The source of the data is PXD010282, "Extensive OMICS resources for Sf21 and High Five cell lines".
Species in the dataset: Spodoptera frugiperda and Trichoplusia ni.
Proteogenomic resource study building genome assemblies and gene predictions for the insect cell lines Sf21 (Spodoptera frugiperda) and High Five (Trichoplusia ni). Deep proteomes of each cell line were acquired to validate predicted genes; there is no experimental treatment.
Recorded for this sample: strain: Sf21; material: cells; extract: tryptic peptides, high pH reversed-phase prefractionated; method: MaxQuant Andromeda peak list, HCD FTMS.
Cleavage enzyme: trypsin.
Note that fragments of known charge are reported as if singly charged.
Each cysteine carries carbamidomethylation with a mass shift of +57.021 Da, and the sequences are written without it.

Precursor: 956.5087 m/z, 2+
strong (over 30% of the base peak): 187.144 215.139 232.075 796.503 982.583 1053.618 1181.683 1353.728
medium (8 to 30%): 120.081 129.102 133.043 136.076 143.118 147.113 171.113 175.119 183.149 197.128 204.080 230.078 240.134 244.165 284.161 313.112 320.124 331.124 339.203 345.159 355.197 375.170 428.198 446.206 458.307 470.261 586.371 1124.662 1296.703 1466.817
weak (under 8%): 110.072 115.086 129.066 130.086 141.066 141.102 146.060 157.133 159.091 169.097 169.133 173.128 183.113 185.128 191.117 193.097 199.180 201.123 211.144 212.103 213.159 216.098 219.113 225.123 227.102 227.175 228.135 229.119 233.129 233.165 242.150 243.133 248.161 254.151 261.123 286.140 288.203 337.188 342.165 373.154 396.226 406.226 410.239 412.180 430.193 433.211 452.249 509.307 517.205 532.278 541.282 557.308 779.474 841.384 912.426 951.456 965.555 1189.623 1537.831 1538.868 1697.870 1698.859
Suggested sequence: TICALGDGAAWPIQGLIR
Match confidence: secure
PTMs: only the fixed ones
Mass error: -0.4 ppm
Matched intensity: 67%
Cleavages seen: 14 of 17
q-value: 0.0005
Precursor neutral mass: 1911.003 Da
Peptide ends: one end was not made by the enzyme
Residues the ladder does not order: T1-I2, P12-I13, G15-L16
Fragment annotation: y1+ (175.119); y2+ (288.203); y4+ (458.307); y5+ (586.371); y7+ (796.503); y8+ (982.583); y9+ (1053.618); y10+ (1124.662); y11+ (1181.683); y12+ (1296.703); y13+ (1353.728); y14+ (1466.817); y15+ (1537.831); y16+ (1697.870); b2+ (215.139); b3+ (375.170); b4+ (446.206); y7-NH3+ (779.474); y8-NH3+ (965.555); b2-H2O+ (197.128); b4-H2O+ (428.198); b5-H2O+ (541.282); b9-H2O+ (841.384); b10-H2O+ (912.426); a2+ (187.144); int(GA) (129.066); int(LG-CO) (143.118); int(AL-CO) (157.133); int(LG) (171.113); int(PI-CO) (183.149); int(AL) (185.128); int(LI-CO) (199.180); int(CA-CO) (204.080); int(PI) (211.144); int(LI) (227.175); int(GDG) (230.078); int(CA) (232.075); int(IQ) (242.150); int(LGD) (286.140); int(PIQ) (339.203); int(ICA) (345.159); int(PIQG) (396.226); int(PIQGL) (509.307); immonium C(cam) (133.043); immonium W (159.091); y16+ 13C (1698.859)